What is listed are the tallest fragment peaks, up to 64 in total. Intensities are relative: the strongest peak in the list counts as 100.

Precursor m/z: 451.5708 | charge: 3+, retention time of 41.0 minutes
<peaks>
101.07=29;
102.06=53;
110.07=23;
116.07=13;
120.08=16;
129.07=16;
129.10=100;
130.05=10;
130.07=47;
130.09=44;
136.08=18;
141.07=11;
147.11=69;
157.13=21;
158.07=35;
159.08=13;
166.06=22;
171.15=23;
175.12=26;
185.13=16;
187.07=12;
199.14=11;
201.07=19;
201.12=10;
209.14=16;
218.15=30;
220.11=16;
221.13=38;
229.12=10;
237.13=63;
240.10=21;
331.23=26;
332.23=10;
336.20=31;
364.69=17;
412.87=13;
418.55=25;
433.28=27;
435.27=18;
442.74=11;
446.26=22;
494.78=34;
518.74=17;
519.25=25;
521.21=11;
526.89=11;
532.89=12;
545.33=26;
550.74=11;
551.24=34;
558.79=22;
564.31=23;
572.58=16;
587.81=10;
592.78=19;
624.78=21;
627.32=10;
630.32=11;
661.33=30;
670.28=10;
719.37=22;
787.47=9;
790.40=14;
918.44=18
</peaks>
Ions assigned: 129.10 is y1-H2O, 147.11 is y1, 237.13 is b2, 102.06 is immonium E, 130.09 is y1-NH3, 336.20 is b3, 661.33 is y5, 101.07 is immonium Q, 433.28 is y4, 418.55 is y10^3+, 564.31 is b5, 110.07 is immonium H, 558.79 is y9^2+, 918.44 is y7, 435.27 is b4, 209.14 is a2, 627.32 is y10^2+, 332.23 is y3
Interpretation: VHVVEQC[+125.0477]TGKK (firm)
Mods: N-ethylmaleimide on C7
Monoisotopic mass: 1351.6918 Da
Error: -0.9 ppm
Share of listed intensity explained: 42%
Bond coverage: 9 of 10
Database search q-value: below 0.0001
Neutral mass: 1351.691 Da

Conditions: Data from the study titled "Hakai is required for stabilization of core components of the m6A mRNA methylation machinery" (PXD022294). The sample is from Drosophila melanogaster. Experimental condition: strain: S2R+; material: cells; genotype: control knockdown (lacZ dsRNA). Proteins were digested with trypsin. How were the spectra acquired? On Q Exactive Plus, using HCD.